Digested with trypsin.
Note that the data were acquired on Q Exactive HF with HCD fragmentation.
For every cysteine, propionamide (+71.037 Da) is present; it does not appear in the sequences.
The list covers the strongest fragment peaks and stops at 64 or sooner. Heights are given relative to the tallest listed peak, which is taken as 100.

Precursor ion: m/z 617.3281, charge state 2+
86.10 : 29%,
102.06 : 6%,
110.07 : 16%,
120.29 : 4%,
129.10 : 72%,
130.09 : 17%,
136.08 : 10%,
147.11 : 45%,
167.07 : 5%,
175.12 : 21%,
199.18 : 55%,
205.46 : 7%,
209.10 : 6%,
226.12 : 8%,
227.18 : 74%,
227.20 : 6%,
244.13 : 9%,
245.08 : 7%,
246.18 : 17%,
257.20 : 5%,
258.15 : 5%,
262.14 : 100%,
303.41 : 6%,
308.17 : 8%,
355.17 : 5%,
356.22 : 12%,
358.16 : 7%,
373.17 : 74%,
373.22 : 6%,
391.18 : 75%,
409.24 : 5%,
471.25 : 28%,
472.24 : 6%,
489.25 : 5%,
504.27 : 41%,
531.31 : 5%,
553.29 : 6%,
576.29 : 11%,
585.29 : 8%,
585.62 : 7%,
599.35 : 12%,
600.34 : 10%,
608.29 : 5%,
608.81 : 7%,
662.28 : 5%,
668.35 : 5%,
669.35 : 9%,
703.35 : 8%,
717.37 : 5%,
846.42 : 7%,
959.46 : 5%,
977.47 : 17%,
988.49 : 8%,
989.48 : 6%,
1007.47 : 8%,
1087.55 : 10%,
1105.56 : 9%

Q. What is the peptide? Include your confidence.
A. KKMEADGVEVK (confidence 99%)

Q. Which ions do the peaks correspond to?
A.
- 129.10: y1-H2O+
- 147.11: y1+
- 977.47: y9+
- 246.18: y2+
- 130.09: y1-NH3+
- 1087.55: b10+
- 1105.56: y10+
- 988.49: b9+
- 703.35: b6+
- 608.81: prec-NH3++
- 846.42: y8+
- 102.06: imm(E)
- 553.29: y10++
- 531.31: y5+
- 717.37: y7+
- 257.20: b2+
- 959.46: y9-H2O+

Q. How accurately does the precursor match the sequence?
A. Against the calculated m/z of 617.3290, the error is -1.5 ppm.

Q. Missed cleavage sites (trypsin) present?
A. Cleavage was missed after K1 and K2, for a total of 2.

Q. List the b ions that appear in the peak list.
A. b2, b6, b9 and b10.